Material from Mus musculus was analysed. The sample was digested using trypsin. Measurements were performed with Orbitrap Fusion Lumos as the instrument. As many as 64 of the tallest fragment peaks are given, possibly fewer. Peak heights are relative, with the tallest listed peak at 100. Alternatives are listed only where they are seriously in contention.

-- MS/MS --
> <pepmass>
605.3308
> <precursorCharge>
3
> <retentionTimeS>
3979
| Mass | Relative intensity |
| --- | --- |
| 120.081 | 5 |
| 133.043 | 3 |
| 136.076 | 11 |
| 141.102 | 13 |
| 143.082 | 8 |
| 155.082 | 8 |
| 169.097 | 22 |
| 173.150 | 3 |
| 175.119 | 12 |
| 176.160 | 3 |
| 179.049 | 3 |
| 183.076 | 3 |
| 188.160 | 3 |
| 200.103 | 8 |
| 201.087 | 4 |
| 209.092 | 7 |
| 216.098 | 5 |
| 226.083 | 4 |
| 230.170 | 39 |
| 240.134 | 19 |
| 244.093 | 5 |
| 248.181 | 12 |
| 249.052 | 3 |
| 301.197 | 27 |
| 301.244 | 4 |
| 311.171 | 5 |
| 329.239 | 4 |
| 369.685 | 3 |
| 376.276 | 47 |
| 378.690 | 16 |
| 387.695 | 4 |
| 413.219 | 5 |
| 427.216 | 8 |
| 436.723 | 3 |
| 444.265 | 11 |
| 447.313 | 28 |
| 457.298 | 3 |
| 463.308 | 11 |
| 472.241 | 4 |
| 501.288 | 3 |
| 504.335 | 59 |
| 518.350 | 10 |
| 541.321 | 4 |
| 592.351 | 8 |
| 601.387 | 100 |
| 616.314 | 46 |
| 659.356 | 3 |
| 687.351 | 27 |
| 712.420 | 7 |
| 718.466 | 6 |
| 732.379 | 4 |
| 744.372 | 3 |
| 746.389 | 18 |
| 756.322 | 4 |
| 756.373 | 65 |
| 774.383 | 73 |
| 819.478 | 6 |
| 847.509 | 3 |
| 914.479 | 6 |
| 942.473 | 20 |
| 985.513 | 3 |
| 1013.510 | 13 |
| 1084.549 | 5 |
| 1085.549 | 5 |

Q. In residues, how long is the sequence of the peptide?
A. A total of 15 residues.

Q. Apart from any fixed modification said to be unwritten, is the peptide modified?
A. Reportable modification: yes; a TMT 6/10/11-plex tag on the N-terminus, deamidation on N2 and a TMT 6/10/11-plex tag on K15.

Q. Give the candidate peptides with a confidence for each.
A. [TMT6plex]-VN[Deamidated]GDASPAAAEPGAK[TMT6plex]
How sure: high

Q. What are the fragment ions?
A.
601.387 y4
774.383 b6
756.373 b6-18
504.335 y3
376.276 y1
616.314 b4
230.170 tag ion
447.313 y2
301.197 y4(2+)
687.351 b5
169.097 int. PA
942.473 b8
240.134 int. PAA
746.389 a6
1013.510 b9
141.102 int. PA-28
444.265 b2
155.082 int. PG
143.082 int. AA
712.420 y5-18
914.479 a8
1085.549 b10 M+1
244.093 int. GDA
311.171 int. PAAA
1084.549 b10
329.239 b1
301.244 a1
201.087 int. AE
501.288 b3
183.076 int. AE-18
659.356 a5
985.513 a9

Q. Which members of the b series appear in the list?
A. b1, b2, b3, b4, b5, b6, b8, b9 and b10.